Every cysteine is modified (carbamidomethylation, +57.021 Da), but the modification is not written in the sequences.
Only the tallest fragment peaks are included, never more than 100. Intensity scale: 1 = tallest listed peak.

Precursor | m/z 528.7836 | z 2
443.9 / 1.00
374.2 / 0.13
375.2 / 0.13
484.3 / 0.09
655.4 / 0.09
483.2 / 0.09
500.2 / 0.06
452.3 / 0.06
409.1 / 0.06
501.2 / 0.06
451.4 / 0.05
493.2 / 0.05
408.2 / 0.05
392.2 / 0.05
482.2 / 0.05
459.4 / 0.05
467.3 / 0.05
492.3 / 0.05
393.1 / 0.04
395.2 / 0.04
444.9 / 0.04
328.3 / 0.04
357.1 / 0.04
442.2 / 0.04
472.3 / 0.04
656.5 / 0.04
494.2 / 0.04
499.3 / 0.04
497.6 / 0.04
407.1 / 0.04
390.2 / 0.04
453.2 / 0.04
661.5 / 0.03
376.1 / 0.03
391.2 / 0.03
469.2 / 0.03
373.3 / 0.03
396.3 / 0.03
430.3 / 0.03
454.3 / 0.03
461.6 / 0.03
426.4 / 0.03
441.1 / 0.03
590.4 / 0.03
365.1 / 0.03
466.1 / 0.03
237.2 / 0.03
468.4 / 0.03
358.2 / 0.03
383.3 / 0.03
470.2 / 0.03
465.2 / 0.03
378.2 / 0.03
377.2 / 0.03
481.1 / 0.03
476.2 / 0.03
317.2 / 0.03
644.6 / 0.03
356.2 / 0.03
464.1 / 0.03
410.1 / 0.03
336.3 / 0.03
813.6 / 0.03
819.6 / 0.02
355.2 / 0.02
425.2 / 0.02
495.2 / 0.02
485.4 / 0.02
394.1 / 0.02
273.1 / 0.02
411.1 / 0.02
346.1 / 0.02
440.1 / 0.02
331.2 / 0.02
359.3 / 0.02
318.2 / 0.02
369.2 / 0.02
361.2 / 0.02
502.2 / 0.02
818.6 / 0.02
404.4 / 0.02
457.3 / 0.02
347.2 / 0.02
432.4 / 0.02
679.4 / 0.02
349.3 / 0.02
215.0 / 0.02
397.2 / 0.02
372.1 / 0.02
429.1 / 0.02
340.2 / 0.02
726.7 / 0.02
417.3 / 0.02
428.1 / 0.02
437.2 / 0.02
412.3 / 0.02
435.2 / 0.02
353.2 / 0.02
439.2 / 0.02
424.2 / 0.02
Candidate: GLPGAACVVGR
Chance of being right: 95%
Mods: only the fixed ones
Elemental formula: C44H77N15O13S
Matched intensity: 25%
Bonds covered: 3 of 10
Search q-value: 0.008
Species: Trypanosoma cruzi
Peaks accounted for: 443.9: y(9)++ | 467.3: b(6) | 430.3: y(4) | 590.4: y(5)

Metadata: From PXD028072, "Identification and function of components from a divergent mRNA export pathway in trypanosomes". Species of origin: Trypanosoma cruzi Dm28c. Sample conditions: strain: Dm28c; genotype: wild type. Peptides were produced with trypsin as the protease. Acquisition instrument: LTQ Orbitrap XL ETD. Fragment m/z values are accurate only to about 0.5.